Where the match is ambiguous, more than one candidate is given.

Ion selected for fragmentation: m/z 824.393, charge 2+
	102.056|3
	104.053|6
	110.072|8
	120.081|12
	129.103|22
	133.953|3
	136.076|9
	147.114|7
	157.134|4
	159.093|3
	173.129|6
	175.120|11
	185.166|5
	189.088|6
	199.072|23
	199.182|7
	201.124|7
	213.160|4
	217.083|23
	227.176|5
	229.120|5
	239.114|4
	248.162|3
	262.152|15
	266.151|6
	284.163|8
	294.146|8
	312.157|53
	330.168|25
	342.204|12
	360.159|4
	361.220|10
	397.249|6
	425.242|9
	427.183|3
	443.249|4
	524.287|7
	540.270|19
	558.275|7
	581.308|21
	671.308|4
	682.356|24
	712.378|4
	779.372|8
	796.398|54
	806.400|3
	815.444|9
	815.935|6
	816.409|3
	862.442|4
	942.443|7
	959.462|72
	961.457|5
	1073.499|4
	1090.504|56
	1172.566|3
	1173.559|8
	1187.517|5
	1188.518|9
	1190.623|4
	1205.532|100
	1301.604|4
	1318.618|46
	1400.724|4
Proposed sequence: ESILDMYNTGYVSR - 99%
PTMs: none; Monoisotopic mass: 1646.7610 Da; Explained intensity: 79%; Bonds covered: 12 of 13; Observed mass: 1646.771 Da; Residues whose order the peaks leave open: E1-S2
Peaks accounted for: {"175.12": "y1", "262.15": "y2", "361.22": "y3", "524.29": "y4", "581.31": "y5", "682.36": "y6", "796.40": "y7", "959.46": "y8", "1090.50": "y9", "1205.53": "y10", "1318.62": "y11", "217.08": "b2", "330.17": "b3", "443.25": "b4", "558.28": "b5", "779.37": "y7-NH3", "942.44": "y8-NH3", "1187.52": "y10-H2O", "199.07": "b2-H2O", "312.16": "b3-H2O", "425.24": "b4-H2O", "540.27": "b5-H2O", "671.31": "b6-H2O", "102.06": "a1", "189.09": "a2", "173.13": "int(SI-CO)", "199.18": "int(IL-CO)", "201.12": "int(SI)", "227.18": "int(IL)", "229.12": "int(LD)", "342.20": "int(ILD)", "360.16": "int(LDM)", "104.05": "Imm-M", "136.08": "Imm-Y"}

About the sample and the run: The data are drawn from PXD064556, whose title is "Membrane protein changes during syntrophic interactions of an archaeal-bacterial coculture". Species listed for the study: Nitratidesulfovibrio vulgaris str. Hildenborough and Methanococcus maripaludis S2. Sample details: material: whole cells; medium: CCMA medium, anaerobic, 37 °C; time: stationary phase. The protein sample was treated with trypsin for digestion. Peptides were fragmented with HCD and the spectra were recorded on Orbitrap Exploris 480.